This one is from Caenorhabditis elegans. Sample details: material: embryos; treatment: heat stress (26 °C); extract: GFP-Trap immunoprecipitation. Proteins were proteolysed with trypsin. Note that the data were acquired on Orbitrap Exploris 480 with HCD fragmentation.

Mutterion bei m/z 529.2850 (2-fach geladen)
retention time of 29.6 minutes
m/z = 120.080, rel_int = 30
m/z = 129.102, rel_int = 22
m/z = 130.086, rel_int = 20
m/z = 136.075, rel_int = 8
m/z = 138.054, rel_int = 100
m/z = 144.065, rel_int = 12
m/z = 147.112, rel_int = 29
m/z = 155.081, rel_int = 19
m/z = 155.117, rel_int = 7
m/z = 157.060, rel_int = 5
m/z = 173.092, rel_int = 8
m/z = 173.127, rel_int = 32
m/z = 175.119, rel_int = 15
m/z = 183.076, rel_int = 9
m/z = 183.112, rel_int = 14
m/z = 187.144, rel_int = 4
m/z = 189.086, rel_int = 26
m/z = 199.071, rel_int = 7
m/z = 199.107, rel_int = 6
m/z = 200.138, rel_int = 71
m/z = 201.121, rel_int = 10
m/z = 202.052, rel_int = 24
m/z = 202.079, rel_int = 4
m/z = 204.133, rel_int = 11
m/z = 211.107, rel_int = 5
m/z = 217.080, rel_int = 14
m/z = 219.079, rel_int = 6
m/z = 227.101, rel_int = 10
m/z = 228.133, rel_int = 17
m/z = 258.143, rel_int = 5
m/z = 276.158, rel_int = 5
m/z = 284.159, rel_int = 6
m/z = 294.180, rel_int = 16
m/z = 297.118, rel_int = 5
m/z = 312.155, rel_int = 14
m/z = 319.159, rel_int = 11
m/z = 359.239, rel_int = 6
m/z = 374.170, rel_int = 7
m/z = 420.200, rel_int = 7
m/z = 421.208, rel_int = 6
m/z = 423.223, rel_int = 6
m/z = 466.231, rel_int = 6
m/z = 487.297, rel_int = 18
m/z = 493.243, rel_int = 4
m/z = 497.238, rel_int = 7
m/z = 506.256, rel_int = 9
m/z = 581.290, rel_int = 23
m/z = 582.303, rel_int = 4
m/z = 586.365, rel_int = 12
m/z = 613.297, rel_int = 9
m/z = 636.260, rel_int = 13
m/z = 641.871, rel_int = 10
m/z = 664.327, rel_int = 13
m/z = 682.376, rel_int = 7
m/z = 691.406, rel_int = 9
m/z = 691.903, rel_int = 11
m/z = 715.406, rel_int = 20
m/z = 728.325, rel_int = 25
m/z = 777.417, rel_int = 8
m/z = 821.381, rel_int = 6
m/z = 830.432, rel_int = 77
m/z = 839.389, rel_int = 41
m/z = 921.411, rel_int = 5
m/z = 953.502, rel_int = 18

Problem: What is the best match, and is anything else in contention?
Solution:
1. NLDEVQALR - 99%

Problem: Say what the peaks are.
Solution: 830.43 is y7; 200.14 is a2; 715.41 is y6; 487.30 is y4; 228.13 is b2; 175.12 is y1; 586.37 is y5; 359.24 is y3; 211.11 is b2-NH3

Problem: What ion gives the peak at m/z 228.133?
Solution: At m/z 228.133: b2, corresponding to the first 2 residues (NL), charge 1+.